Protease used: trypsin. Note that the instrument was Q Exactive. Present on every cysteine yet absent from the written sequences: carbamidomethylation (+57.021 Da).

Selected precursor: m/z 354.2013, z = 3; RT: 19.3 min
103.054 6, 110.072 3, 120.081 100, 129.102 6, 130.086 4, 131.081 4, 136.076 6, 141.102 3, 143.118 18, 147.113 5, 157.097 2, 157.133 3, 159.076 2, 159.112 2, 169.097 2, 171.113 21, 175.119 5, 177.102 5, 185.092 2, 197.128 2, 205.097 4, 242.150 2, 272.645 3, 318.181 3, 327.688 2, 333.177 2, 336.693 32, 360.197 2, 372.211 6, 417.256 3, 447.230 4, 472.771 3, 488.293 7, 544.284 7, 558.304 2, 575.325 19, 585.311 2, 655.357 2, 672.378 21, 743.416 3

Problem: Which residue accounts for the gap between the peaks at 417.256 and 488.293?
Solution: Between the peaks lies a gap of 71.037, matching alanine (A), for which the residue mass is 71.037.

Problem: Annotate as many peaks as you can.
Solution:
y1+ +K	147.113
y3+ +NR	417.256
y4+ +A	488.293
y5+ +S	575.325
y6+ +P	672.378
y6++	336.693
y7+ +A	743.416
y7++	372.211
b2+ +FG	205.097
b3+ +L	318.181
y1-H2O+	129.102
y1-NH3+	130.086
y5-NH3+	558.304
y6-NH3+	655.357
y6-H2O++	327.688
a2+	177.102
int. SA-CO	131.081
int. AP-CO	141.102
int. GL-CO	143.118
int. PS-CO	157.097
int. SA	159.076
int. AP	169.097
int. GL	171.113
int. PS	185.092
int. GLA	242.150
imm. F	120.081

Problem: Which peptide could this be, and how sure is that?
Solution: FGLAPSANRK
How sure: almost certain

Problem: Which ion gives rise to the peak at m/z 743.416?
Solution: m/z 743.416, ion y7+, the last 7 residues (APSANRK), charge 1+.

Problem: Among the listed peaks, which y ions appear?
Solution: y1, y3, y4, y5, y6 and y7.

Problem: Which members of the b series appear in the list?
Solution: b2 and b3.